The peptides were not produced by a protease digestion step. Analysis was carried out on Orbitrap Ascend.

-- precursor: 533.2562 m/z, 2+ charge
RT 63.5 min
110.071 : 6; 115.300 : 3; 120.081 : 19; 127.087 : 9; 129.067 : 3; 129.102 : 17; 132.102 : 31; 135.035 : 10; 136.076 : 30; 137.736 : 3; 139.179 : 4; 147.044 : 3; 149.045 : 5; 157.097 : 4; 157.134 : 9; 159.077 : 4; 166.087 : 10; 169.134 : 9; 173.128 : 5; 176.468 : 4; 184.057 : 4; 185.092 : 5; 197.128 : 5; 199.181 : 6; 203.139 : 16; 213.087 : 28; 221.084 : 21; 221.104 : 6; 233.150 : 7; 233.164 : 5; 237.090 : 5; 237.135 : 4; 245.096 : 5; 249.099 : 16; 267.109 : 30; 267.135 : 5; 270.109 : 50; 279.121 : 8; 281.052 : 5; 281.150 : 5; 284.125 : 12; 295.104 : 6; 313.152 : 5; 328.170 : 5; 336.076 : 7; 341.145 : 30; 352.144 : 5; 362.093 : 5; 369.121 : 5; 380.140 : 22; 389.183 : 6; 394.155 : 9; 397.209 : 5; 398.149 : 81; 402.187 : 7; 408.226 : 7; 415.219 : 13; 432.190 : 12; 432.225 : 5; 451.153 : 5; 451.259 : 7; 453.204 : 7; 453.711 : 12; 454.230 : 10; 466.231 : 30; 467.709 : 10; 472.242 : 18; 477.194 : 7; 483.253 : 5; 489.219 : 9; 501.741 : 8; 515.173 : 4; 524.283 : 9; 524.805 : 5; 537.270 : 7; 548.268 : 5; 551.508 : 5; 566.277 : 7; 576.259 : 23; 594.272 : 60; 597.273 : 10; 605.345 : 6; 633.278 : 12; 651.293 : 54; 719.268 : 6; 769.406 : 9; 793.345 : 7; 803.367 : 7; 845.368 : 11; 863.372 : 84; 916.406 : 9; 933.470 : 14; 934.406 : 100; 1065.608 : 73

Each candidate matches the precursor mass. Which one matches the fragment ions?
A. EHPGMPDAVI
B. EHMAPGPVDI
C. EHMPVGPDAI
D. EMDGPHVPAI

EHMPVGPDAI, listed as C. Matching the b and y ions to the spectrum gives 4 for A, 5 for B, 12 for C and 6 for D.

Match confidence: 99%
Identified fragments:
  934.41 b(9)
  863.37 b(8)
  398.15 b(3)
  594.27 b(5)
  651.29 b(6)
  270.11 internal GPD
  132.10 y(1)
  466.23 internal PVGPD
  341.15 internal GPDA
  267.11 b(2)
  213.09 internal PD
  576.26 b(5)-18
  380.14 b(3)-18
  472.24 y(5)
  129.10 internal VG-28
  203.14 y(2)
  249.10 b(2)-18
  415.22 y(4)
  284.13 internal PDA
  432.19 b(8)(2+)
  633.28 b(6)-18
  845.37 b(8)-18
  467.71 b(9)(2+)
  454.23 y(5)-18
  169.13 internal PV-28
  916.41 b(9)-18
  566.28 a(5)
  477.19 b(4)-18
  537.27 internal PVGPDA
  110.07 immonium H
  397.21 y(4)-18
  197.13 internal PV
  328.17 internal MPV
  185.09 internal PD-28
  157.10 internal VG